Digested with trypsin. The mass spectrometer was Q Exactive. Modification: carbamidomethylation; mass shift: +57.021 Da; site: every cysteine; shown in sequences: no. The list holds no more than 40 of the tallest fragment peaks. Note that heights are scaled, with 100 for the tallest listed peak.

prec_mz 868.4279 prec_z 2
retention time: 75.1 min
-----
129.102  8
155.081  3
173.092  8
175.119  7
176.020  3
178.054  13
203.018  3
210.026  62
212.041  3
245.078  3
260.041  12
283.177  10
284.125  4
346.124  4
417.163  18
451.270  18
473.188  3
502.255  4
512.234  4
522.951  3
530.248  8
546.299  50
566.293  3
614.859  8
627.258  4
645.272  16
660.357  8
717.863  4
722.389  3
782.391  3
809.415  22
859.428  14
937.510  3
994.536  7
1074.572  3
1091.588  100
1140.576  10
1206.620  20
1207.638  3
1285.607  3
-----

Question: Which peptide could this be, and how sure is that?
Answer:
#1 ATEDLDPGKSGVDIYR (prob. 99%)

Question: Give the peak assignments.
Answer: 175.119 is y1 +R, 451.270 is y3 +IY, 566.293 is y4 +D, 722.389 is y6 +GV, 809.415 is y7 +S, 937.510 is y8 +K, 994.536 is y9 +G, 1091.588 is y10 +P, 546.299 is y10^2+, 1206.620 is y11 +D, 660.357 is y12^2+ +L, 717.863 is y13^2+ +D, 782.391 is y14^2+ +E, 173.092 is b2 +AT, 417.163 is b4 +ED, 530.248 is b5 +L, 645.272 is b6 +D, 1285.607 is b13, 1074.572 is y10-NH3, 155.081 is b2-H2O, 284.125 is b3-H2O, 512.234 is b5-H2O, 627.258 is b6-H2O, 502.255 is a5, 859.428 is precursor-H2O^2+, 245.078 is ED internal, 283.177 is PGK internal, 346.124 is TED internal, 473.188 is EDLD internal